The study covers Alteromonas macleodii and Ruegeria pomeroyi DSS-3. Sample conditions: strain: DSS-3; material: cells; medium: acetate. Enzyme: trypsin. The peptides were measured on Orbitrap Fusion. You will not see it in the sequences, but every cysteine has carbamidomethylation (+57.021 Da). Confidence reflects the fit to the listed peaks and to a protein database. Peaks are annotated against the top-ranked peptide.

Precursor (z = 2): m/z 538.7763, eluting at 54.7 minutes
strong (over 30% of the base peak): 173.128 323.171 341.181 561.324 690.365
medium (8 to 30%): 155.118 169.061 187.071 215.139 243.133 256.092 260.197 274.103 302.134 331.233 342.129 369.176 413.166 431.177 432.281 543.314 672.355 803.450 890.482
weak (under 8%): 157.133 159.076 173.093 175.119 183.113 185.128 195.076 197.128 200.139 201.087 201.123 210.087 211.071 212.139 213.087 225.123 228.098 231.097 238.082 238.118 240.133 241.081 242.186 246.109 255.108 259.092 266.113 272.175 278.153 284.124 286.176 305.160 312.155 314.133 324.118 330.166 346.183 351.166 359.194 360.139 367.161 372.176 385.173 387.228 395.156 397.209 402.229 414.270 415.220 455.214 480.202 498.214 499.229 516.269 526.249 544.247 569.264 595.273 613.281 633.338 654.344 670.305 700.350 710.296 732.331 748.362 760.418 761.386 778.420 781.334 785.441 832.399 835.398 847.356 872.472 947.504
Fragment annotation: 260.197 [y2] | 331.233 [y3] | 432.281 [y4] | 561.324 [y5] | 690.365 [y6] | 803.450 [y7] | 402.229 [y7++] | 890.482 [y8] | 947.504 [y9] | 187.071 [b2] | 274.103 [b3] | 242.186 [y2-H2O] | 414.270 [y4-H2O] | 543.314 [y5-H2O] | 672.355 [y6-H2O] | 785.441 [y7-H2O] | 872.472 [y8-H2O] | 169.061 [b2-H2O] | 256.092 [b3-H2O] | 369.176 [b4-H2O] | 498.214 [b5-H2O] | 159.076 [a2] | 246.109 [a3] | 157.133 [internal-AL-CO] | 173.093 [internal-TA] | 173.128 [internal-SI-CO] | 183.113 [internal-SI-H2O] | 185.128 [internal-AL] | 201.123 [internal-SI] | 213.087 [internal-ET-H2O] | 215.139 [internal-IE-CO] | 225.123 [internal-IE-H2O] | 231.097 [internal-ET] | 241.081 [internal-EE-H2O] | 243.133 [internal-IE] | 259.092 [internal-EE] | 284.124 [internal-ETA-H2O] | 286.176 [internal-TAL] | 302.134 [internal-ETA] | 312.155 [internal-SIE-H2O] | 330.166 [internal-SIE] | 342.129 [internal-EET-H2O] | 360.139 [internal-EET] | 372.176 [internal-IEE] | 415.220 [internal-ETAL] | 431.177 [internal-EETA]
First choice: EGSIEETALK, 99%
Formula: C45H77N11O19
Calculated monoisotopic mass: 1075.5397 Da
Precursor error: -1.6 ppm
Explained intensity: 66%
Source protein: Ribonuclease E (rne, Q5LS75)
Neutral mass: 1075.538 Da
Residues the ladder does not order: L9-K10